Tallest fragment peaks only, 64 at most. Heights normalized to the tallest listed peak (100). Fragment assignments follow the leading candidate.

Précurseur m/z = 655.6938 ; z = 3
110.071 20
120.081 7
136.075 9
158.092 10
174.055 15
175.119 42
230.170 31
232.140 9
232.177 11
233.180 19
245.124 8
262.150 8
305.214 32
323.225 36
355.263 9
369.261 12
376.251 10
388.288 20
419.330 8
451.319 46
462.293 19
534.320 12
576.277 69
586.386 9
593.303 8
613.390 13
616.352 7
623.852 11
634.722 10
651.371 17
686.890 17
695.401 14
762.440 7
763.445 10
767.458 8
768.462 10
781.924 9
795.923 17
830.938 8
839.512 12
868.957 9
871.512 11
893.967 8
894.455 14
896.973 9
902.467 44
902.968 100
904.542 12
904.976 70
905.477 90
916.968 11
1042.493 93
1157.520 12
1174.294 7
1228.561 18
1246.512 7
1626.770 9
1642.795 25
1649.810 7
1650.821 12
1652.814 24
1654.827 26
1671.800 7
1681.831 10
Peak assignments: 175.12 = y1, 262.15 = y2, 593.30 = y4, 1042.49 = y9, 1157.52 = y10, 1228.56 = y11, 369.26 = b1++, 462.29 = b3++, 534.32 = b5++, 651.37 = b7++, 686.89 = b8++, 795.92 = b9++, 158.09 = y1-NH3, 245.12 = y2-NH3, 576.28 = y4-NH3, 136.08 = Y immonium, 305.21 = tag ion
Possible identities:
#1 [TMTpro]-K[TMTpro]ADGSYAAW[Dioxidation]LSR [90%]
Formula: C75[13C]14H139N19[15N]4O26
Monoisotopic mass: 1964.0613 Da
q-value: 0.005
Order taken from the database: G4-S5, Y6-A7

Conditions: The sample is from Homo sapiens. Proteins were digested with trypsin. Spectra from Orbitrap Exploris 480, fragmentation method HCD.